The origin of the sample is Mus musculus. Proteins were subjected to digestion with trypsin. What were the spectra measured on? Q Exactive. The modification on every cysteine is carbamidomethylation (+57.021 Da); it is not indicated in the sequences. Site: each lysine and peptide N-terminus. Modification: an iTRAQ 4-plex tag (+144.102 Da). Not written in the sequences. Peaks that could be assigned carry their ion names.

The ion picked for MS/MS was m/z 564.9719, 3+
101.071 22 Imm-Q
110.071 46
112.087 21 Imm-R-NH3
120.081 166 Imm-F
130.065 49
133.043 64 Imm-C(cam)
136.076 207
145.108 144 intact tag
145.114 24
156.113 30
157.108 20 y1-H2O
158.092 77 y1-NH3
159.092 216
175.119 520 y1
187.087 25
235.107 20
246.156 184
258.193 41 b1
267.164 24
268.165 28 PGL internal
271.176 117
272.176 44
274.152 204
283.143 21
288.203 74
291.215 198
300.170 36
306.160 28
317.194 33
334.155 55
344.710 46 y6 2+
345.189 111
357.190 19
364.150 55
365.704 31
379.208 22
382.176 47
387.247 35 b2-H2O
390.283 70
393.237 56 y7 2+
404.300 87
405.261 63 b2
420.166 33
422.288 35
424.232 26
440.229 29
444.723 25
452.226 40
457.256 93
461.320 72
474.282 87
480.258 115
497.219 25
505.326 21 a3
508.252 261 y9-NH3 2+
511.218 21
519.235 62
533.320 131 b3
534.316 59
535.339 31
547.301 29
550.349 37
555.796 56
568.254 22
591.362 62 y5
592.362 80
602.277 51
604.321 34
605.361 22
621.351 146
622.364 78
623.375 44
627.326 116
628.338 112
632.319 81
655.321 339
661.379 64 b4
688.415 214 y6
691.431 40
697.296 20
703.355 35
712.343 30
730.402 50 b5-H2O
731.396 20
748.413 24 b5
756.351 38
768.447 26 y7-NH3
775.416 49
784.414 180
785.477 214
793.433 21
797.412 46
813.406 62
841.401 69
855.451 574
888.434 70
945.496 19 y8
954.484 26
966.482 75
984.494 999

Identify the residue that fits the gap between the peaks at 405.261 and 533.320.
Observed 128.059, residue mass 128.059, matched to glutamine (Q).

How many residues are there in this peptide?
It contains 13 residues.

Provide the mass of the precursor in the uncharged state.
Taking the proton mass 1.00728 off the m/z and then multiplying by 3 gives 1691.894 Da.

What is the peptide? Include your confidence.
* LFQQSCPPGLVFR, 0.99

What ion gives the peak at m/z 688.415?
m/z 688.415 represents y6, namely the last 6 residues (PGLVFR), charge 1+.

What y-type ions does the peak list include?
y1, y5, y6, y7 and y8.

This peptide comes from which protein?
Chitotriosidase-1 (Chit1, Q9D7Q1), residues 443 to 455.